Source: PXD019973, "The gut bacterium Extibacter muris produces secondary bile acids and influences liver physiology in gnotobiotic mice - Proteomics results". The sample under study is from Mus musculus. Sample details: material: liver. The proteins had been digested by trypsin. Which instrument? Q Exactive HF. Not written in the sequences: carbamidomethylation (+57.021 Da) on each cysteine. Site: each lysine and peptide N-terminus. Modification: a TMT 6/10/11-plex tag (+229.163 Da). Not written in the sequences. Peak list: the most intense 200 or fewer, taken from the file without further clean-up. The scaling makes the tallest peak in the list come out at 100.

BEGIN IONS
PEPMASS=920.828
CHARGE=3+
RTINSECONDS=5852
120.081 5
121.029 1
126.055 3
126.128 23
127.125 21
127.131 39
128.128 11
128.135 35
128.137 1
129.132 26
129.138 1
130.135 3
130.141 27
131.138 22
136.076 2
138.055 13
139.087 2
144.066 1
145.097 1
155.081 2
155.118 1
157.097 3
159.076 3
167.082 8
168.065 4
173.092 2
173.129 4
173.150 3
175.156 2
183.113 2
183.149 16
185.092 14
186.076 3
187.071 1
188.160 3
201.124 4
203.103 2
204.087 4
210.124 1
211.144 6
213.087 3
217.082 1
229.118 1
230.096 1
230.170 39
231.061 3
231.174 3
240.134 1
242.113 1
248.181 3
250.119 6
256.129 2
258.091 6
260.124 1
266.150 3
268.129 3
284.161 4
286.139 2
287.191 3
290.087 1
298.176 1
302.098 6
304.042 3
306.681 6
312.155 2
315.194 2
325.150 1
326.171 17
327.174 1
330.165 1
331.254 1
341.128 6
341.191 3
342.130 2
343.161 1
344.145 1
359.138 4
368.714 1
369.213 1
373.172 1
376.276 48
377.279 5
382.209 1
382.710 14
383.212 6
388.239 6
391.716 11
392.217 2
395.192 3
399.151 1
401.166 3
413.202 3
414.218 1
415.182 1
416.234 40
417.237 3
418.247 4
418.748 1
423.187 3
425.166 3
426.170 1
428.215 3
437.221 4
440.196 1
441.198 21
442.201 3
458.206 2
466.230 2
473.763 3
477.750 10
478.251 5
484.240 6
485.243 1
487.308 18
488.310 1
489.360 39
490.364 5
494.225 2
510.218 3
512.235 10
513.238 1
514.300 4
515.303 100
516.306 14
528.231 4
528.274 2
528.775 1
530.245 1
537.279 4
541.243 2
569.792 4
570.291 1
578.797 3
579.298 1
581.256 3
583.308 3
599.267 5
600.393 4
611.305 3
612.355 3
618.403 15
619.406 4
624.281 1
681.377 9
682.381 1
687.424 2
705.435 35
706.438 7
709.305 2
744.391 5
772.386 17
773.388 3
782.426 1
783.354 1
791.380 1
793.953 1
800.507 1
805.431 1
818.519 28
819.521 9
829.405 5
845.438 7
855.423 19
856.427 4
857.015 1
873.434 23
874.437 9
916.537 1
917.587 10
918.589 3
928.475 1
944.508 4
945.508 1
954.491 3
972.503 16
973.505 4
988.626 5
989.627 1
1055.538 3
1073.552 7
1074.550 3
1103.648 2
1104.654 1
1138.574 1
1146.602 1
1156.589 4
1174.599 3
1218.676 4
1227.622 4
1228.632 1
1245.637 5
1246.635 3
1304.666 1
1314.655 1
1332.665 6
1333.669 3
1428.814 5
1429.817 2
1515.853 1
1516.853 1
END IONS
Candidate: GEVPCTVTTASPLDDAVLSELK
Probability correct: 99%
Chemical formula: C114[13C]8H204N26[15N]2O41S
Intensity explained: 80%
Bonds covered: 20 of 21
Source protein: ATP synthase peripheral stalk subunit OSCP, mitochondrial (Atp5po, Q9DB20)
Precursor neutral mass: 2759.462 Da
Order not fixed by the main ion series: P12-L13
Ion assignments: {"126.128": "tag reporter", "127.125": "tag reporter", "127.131": "tag reporter", "128.128": "tag reporter", "128.135": "tag reporter", "128.137": "tag reporter", "129.132": "tag reporter", "129.138": "tag reporter", "130.135": "tag reporter", "130.141": "tag reporter", "131.138": "tag reporter", "145.097": "internal TA-CO", "155.081": "internal TA-H2O", "157.097": "internal SP-CO", "159.076": "internal AS", "167.082": "internal SP-H2O", "173.092": "internal TA", "173.129": "internal TV-CO", "183.113": "internal TV-H2O", "183.149": "internal PL-CO", "185.092": "internal SP", "187.071": "internal DA", "201.124": "internal TV", "203.103": "internal TT", "211.144": "internal PL", "217.082": "internal SE", "229.118": "internal EV", "230.096": "internal PC-CO", "230.170": "intact tag", "231.061": "internal DD", "231.174": "intact tag 13C", "242.113": "internal TAS-H2O", "256.129": "internal ASP", "258.091": "internal PC", "260.124": "internal TAS", "286.139": "internal DAV", "287.191": "b1", "298.176": "internal SPL", "302.098": "internal DDA", "312.155": "internal LSE-H2O", "326.171": "internal EVP", "327.174": "internal EVP 13C", "330.165": "internal LSE", "341.128": "internal PCT-H2O", "342.130": "internal PCT-H2O 13C", "344.145": "internal LDD", "359.138": "internal PCT", "369.213": "internal ASPL", "376.276": "y1", "377.279": "y1 13C", "388.239": "a2", "401.166": "internal DDAV", "413.202": "internal SPLD", "415.182": "internal LDDA", "416.234": "b2", "417.237": "b2 13C", "441.198": "internal PLDD", "442.201": "internal PLDD 13C", "458.206": "internal VPCT", "487.308": "a3", "488.310": "a3 13C", "489.360": "y2", "490.364": "y2 13C", "512.235": "internal PLDDA", "513.238": "internal PLDDA 13C", "515.303": "b3", "516.306": "b3 13C", "600.393": "y3-H2O", "611.305": "internal PLDDAV", "612.355": "b4", "618.403": "y3", "619.406": "y3 13C", "687.424": "y4-H2O", "705.435": "y4", "706.438": "y4 13C", "744.391": "a5", "772.386": "b5", "773.388": "b5 13C", "793.953": "y13++", "800.507": "y5-H2O", "818.519": "y5", "819.521": "y5 13C", "845.438": "a6", "855.423": "b6-H2O", "856.427": "b6-H2O 13C", "873.434": "b6", "874.437": "b6 13C", "917.587": "y6", "918.589": "y6 13C", "944.508": "a7", "945.508": "a7 13C", "954.491": "b7-H2O", "972.503": "b7", "973.505": "b7 13C", "988.626": "y7", "989.627": "y7 13C", "1055.538": "b8-H2O", "1073.552": "b8", "1074.550": "b8 13C", "1103.648": "y8", "1104.654": "y8 13C", "1146.602": "a9", "1156.589": "b9-H2O", "1174.599": "b9", "1218.676": "y9", "1227.622": "b10-H2O", "1228.632": "b10-H2O 13C", "1245.637": "b10", "1246.635": "b10 13C", "1304.666": "a11", "1314.655": "b11-H2O", "1332.665": "b11", "1333.669": "b11 13C", "1428.814": "y11", "1429.817": "y11 13C", "1515.853": "y12", "1516.853": "y12 13C"}